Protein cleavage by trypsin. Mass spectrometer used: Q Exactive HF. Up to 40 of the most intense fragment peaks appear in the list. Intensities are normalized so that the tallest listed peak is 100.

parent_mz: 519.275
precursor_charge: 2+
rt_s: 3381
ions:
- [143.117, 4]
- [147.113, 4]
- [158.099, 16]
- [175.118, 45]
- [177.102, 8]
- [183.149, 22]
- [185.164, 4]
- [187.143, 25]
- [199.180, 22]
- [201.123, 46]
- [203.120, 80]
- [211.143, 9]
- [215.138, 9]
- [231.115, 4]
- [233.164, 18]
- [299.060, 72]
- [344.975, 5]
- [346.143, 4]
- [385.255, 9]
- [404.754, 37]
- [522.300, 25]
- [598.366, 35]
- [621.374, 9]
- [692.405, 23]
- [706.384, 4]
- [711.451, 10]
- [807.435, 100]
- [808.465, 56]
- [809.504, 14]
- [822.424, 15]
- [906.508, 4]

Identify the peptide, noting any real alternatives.
#1 MVDAVSFLR (0.99)

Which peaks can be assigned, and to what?
y1 at 175.118 | a2 at 203.120 | b2 at 231.115 | b3 at 346.143 | y4 at 522.300 | y5 at 621.374 | y6 at 692.405 | y7 at 807.435 | y8 at 906.508

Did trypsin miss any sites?
None were missed.